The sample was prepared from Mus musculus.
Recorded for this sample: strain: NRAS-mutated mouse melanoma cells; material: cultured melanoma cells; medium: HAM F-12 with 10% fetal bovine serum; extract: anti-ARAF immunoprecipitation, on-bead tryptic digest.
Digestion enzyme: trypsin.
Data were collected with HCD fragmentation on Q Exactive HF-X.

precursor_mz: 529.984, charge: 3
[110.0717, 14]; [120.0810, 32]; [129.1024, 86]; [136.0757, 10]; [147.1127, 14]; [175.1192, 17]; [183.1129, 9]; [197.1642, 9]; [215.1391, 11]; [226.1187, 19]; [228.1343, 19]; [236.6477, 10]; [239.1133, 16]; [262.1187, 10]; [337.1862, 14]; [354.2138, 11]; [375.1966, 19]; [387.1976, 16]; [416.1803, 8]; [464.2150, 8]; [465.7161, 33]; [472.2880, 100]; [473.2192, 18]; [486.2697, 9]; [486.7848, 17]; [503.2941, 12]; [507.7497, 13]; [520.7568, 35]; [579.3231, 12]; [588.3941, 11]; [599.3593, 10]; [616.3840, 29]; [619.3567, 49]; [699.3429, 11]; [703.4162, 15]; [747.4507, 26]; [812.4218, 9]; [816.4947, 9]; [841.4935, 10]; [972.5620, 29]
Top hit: KLNFLPQKFPSLR (0.99)
Intensity explained: 51%
Neutral mass: 1586.930 Da
Peak annotations:
| m/z | ion |
|---|---|
| 472.2880 | y4 |
| 619.3567 | y5 |
| 120.0810 | imm(F) |
| 616.3840 | b5 |
| 972.5620 | y8 |
| 747.4507 | y6 |
| 228.1343 | y4-NH3 2+ |
| 226.1187 | internal-PQ |
| 175.1192 | y1 |
| 486.7848 | y8 2+ |
| 503.2941 | b4 |
| 354.2138 | internal-PQK |
| 841.4935 | b7 |
| 262.1187 | internal-NF |
| 236.6477 | y4 2+ |
| 599.3593 | b5-NH3 |
| 486.2697 | b4-NH3 |